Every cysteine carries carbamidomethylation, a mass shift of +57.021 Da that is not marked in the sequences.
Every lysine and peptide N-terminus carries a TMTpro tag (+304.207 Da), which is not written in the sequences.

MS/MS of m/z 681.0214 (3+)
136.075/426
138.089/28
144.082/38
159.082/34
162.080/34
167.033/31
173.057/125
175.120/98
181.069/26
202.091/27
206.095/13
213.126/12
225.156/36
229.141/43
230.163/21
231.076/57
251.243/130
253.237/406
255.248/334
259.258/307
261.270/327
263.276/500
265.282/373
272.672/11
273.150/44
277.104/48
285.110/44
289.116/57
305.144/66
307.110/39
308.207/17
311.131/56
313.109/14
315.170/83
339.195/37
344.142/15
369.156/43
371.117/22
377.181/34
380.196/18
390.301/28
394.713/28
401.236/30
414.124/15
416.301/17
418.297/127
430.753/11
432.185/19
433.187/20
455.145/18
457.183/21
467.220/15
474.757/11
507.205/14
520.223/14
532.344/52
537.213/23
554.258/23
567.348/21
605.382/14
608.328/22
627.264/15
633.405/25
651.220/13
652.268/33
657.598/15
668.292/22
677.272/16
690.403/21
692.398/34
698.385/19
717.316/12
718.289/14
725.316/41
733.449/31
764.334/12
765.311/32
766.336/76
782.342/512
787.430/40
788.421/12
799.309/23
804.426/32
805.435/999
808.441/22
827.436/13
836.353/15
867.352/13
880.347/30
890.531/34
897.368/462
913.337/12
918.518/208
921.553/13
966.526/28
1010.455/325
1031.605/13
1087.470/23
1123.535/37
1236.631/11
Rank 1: LNTGDIIIDGGNSEYR
P(correct): 0.99
Mods: only the fixed ones | Elemental formula: C81[13C]7H142N22[15N]2O31 | Theoretical neutral mass: 2040.0448 Da | Precursor error: -1.2 ppm | Cleavages seen: 13 of 15 | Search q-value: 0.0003 | Precursor neutral mass: 2040.042 Da
Peak labels:
* 175.120 = y1+
* 467.220 = y3+
* 554.258 = y4+
* 668.292 = y5+
* 725.316 = y6+
* 782.342 = y7+
* 897.368 = y8+
* 1010.455 = y9+
* 1123.535 = y10+
* 1236.631 = y11+
* 418.297 = b1+
* 532.344 = b2+
* 690.403 = b4+
* 805.435 = b5+
* 918.518 = b6+
* 1031.605 = b7+
* 764.334 = y7-H2O+
* 765.311 = y7-NH3+
* 880.347 = y8-NH3+
* 787.430 = b5-H2O+
* 788.421 = b5-NH3+
* 390.301 = a1+
* 890.531 = a6+
* 173.057 = int(GD)
* 136.075 = Imm-Y

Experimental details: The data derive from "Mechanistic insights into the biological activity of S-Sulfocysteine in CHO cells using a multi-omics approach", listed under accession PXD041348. The sample is from Cricetulus griseus. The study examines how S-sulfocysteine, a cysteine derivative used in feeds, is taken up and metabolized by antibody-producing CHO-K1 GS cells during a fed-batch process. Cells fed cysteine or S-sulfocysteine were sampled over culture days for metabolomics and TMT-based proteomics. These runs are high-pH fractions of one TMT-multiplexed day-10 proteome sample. The sample: run type: fraction series; strain: CHO-K1 GS; material: cells; extract: tryptic peptides, high pH reversed-phase fraction; fraction: fraction 2. The protein sample was treated with trypsin for digestion. The mass spectrometer was timsTOF Pro.